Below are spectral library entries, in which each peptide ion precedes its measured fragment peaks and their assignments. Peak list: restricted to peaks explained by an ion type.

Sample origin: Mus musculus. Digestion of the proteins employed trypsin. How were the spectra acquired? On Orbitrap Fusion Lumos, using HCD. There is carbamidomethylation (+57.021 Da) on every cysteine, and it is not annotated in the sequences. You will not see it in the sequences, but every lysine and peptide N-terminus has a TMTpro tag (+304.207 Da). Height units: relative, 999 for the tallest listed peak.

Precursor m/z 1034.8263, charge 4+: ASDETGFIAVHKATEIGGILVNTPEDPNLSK
862.533 = 999 = y5
538.351 = 603 = y2
798.437 = 476 = b18(3+)
1203.663 = 413 = y8
1012.494 = 324 = b7
722.729 = 292 = b15(3+)
451.319 = 287 = y1
836.132 = 253 = b19(3+)
865.419 = 243 = b6
342.130 = 234 = int PED
651.435 = 212 = y3
622.351 = 197 = b12(3+)
305.215 = 183 = tag ion
1196.621 = 165 = b9
760.419 = 162 = b16(3+)
873.823 = 157 = b20(3+)
977.565 = 151 = y6
1295.667 = 151 = b10
779.427 = 150 = b17(3+)
431.771 = 134 = y5(2+)
578.309 = 134 = b3
212.103 = 114 = int PN
120.081 = 114 = immonium F
646.031 = 109 = b13(3+)
110.071 = 61 = immonium H
Match probability: 0.99

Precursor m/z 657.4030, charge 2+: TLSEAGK
305.214 = 999 = tag ion
508.344 = 779 = y2
451.321 = 772 = y1
406.261 = 739 = b1
795.456 = 514 = y5
735.423 = 487 = b4
579.378 = 466 = y3
908.539 = 411 = y6
863.481 = 363 = b6
519.345 = 354 = b2
648.397 = 343 = parent-H2O(2+)
806.463 = 227 = b5
Match probability: 0.98

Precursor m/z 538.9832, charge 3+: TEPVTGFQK
535.305 = 999 = b2
451.320 = 615 = y1
120.081 = 462 = immonium F
579.379 = 323 = y2
731.427 = 263 = b4
562.352 = 234 = y2-NH3
889.496 = 212 = b6
703.432 = 153 = a4
177.102 = 130 = int GF-CO
632.358 = 129 = b3
406.262 = 113 = b1
281.679 = 107 = y2-NH3(2+)
783.468 = 98 = y4
884.517 = 90 = y5
305.214 = 88 = tag ion
280.166 = 73 = int PVT-H2O
726.448 = 69 = y3
832.477 = 69 = b5
169.134 = 56 = int PV-CO
517.295 = 53 = b2-H2O
507.310 = 49 = a2
561.369 = 48 = y2-H2O
276.135 = 47 = int FQ
290.193 = 46 = y2(2+)
159.077 = 44 = int TG
101.071 = 39 = immonium Q
205.097 = 36 = int GF
871.487 = 36 = b6-H2O
814.462 = 31 = b5-H2O
355.216 = 27 = y3-NH3(2+)
306.145 = 25 = int TGF
226.164 = 25 = y1(2+)
298.176 = 24 = int PVT
363.727 = 21 = y3(2+)
713.416 = 20 = b4-H2O
197.128 = 17 = int PV
804.481 = 16 = a5
1008.567 = 14 = a7
766.443 = 14 = y4-NH3
227.103 = 13 = int EP
141.066 = 12 = int TG-H2O
1036.562 = 12 = b7
201.123 = 11 = int VT
861.504 = 10 = a6
434.204 = 10 = int TGFQ
Match probability: 0.99